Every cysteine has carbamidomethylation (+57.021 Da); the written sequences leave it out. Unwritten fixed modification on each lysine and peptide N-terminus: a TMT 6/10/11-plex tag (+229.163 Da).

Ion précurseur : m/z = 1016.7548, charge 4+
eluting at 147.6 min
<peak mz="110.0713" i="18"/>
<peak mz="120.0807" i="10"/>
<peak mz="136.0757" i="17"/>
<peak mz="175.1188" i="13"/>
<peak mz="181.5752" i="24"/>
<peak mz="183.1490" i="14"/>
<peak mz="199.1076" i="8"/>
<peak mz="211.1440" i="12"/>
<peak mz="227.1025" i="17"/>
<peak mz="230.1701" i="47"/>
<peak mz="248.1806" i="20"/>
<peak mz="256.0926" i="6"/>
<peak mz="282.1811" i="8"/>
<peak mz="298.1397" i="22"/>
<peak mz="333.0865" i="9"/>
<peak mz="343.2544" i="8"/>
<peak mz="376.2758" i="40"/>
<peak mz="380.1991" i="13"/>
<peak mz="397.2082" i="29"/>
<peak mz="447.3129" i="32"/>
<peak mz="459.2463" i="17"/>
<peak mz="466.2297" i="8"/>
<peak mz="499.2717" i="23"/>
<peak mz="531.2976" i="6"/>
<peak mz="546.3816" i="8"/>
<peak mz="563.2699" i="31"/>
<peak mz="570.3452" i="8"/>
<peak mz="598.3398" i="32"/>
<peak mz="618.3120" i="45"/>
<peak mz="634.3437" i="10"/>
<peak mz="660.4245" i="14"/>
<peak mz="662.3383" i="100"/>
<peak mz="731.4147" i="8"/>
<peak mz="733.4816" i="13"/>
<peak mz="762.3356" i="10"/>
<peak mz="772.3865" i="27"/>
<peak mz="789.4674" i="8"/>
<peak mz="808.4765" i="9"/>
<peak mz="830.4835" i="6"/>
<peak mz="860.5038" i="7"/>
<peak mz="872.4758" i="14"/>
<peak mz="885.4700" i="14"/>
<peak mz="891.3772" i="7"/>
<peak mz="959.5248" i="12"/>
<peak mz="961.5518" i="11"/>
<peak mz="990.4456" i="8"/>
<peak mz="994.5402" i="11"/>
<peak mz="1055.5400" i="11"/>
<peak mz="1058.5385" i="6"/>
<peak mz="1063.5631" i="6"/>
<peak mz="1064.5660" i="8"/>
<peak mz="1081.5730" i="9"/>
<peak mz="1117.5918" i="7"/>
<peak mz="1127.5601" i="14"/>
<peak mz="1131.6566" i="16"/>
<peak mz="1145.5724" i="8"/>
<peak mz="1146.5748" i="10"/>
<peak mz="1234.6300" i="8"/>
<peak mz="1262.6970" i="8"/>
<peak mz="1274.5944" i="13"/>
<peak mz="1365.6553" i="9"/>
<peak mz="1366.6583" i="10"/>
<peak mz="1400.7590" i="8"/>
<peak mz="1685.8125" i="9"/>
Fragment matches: 376.2758 y1; 447.3129 y2; 546.3816 y3; 660.4245 y4; 789.4674 y5; 860.5038 y6; 961.5518 y7; 1131.6566 y9; 1262.6970 y10; 563.2699 b3; 662.3383 b4; 872.4758 b6; 1058.5385 b8; 1145.5724 b9; 499.2717 b3-CH4SO; 598.3398 b4-CH4SO; 808.4765 b6-CH4SO; 994.5402 b8-CH4SO; 1081.5730 b9-CH4SO; 1127.5601 b9-H2O; 1685.8125 b14-H2O; 634.3437 a4; 282.1811 int(PLA); 333.0865 int(CDG); 397.2082 int(PLAD); 110.0713 imm. H; 120.0807 imm. F; 136.0757 imm. Y; 230.1701 intact tag; 1146.5748 b9 13C
Possible sequences:
  M[Oxidation]GEVPLADSILCDGLTDAFHNYHMGITAENVAK: 0.90
Modifications: oxidation on M1
Molecular formula: C171[13C]8H281N43[15N]2O56S3
Explained intensity: 57%
Bond coverage: 14 of 32
Observed mass: 4062.990 Da

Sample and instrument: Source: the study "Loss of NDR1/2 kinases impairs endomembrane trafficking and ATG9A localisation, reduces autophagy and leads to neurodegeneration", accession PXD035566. The sample is from Mus musculus. Hippocampus lysis, trypsin digestion, TMT 10-plex labelling, pooling, C18 cleanup, sequential TiO2/Fe-NTA phosphoenrichment (flow-through for total proteome), high-pH reversed-phase fractionation; DDA on Orbitrap Eclipse with HCD MS2 or SPS MS3. Sample details: strain: C57BL/6J background; material: hippocampus; time: postnatal day 20; extract: total proteome (phospho-enrichment flow-through), high-pH reversed-phase fraction; tmt mix: 5 control and 5 Ndr1/2 double knockout hippocampi; fraction: high-pH fraction 4. Protease: trypsin. Instrument used: Orbitrap Eclipse. Fragmentation used: HCD.